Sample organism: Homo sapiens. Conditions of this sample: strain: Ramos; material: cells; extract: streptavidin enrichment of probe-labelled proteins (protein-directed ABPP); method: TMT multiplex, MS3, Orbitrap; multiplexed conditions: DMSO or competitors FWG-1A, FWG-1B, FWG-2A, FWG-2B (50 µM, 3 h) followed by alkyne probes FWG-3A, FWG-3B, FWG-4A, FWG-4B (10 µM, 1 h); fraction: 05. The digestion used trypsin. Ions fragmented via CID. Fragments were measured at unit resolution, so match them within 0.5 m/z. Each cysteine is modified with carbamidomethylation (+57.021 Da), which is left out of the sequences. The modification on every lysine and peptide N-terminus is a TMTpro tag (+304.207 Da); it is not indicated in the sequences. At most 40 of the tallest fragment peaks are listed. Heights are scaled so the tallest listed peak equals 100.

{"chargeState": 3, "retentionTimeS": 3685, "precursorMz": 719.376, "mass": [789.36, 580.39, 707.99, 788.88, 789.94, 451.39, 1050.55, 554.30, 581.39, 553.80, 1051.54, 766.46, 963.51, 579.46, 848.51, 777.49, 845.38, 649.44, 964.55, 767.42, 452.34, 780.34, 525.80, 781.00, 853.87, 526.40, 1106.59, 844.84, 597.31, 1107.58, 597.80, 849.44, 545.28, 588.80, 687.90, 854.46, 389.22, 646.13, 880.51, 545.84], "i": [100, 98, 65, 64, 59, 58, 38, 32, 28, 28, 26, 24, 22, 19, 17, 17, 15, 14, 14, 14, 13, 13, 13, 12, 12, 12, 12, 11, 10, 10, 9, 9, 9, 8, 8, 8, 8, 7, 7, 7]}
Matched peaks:
ion	m/z
b6 2+	389.22
y1	451.39
y1 13C	452.34
b9 2+	525.80
y6 2+	553.80
y2	580.39
y2 13C	581.39
y7 2+	597.31
y8-H2O 2+	646.13
b4	649.44
y3	766.46
y3 13C	767.42
b6	777.49
b13 2+	789.36
b7	848.51
b7 13C	849.44
y13 2+	854.46
y4	880.51
b8	963.51
b8 13C	964.55
b9	1050.55
b9 13C	1051.54
y6	1106.59
y6 13C	1107.58
Potential peptides:
- SGSIGAADSPENWEK (0.99)
Modified residues: only the fixed ones
Formula: C81[13C]14H148N20[15N]4O32
Theoretical neutral mass: 2155.1043 Da
Share of listed intensity explained: 63%
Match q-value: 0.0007
Protein: Abasic site processing protein HMCES (HMCES, Q96FZ2)
Organism: Homo sapiens
Neutral mass: 2155.106 Da